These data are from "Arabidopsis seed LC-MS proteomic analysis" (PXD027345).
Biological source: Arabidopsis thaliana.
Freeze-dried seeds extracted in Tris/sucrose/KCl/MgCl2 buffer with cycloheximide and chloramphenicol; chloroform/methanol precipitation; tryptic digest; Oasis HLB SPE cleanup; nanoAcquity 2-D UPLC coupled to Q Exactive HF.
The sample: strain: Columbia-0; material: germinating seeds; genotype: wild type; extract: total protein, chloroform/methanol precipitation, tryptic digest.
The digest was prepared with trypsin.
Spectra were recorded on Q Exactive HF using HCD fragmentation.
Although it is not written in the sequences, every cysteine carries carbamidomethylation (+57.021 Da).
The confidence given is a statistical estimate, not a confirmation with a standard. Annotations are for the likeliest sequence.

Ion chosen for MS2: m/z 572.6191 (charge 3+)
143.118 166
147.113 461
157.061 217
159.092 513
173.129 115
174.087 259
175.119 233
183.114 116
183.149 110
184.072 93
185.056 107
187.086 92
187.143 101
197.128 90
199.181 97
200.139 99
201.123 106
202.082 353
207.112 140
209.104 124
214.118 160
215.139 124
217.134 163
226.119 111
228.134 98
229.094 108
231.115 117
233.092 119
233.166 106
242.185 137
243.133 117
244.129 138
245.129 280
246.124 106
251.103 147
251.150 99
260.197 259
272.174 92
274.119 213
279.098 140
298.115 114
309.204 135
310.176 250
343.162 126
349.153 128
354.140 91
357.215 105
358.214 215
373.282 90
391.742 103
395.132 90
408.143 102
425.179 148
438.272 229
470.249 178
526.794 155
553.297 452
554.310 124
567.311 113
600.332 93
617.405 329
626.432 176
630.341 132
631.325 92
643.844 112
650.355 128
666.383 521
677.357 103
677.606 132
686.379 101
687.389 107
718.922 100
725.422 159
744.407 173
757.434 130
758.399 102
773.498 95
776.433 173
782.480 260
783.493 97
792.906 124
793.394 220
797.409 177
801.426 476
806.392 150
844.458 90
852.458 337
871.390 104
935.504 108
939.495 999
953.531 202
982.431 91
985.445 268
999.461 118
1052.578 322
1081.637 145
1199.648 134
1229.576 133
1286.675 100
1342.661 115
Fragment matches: {"147.113": "y1+ +K", "310.176": "y2+ +Y", "438.272": "y3+ +K", "553.297": "y4+ +D", "666.383": "y5+ +I", "852.458": "y6+ +W", "939.495": "y7+ +S", "470.249": "y7++", "1052.578": "y8+ +I", "526.794": "y8++", "1199.648": "y9+ +F", "600.332": "y9++", "1286.675": "y10+ +S", "643.844": "y10++", "202.082": "b2+ +NS", "184.072": "b2-H2O+", "185.056": "b2-NH3+", "298.115": "b3-H2O+", "174.087": "a2+", "349.153": "int NSF", "357.215": "int IDK", "159.092": "imm(W)"}
Top candidate: NSNNSFISWIDKYK
Conf.: 99%
Could also be: none
Theoretical neutral mass: 1714.8315 Da
Precursor error: +2.3 ppm
Matched intensity: 35%
Bond coverage: 11 of 13
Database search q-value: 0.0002
Observed mass: 1714.835 Da
Residues whose order the peaks leave open: N1-S2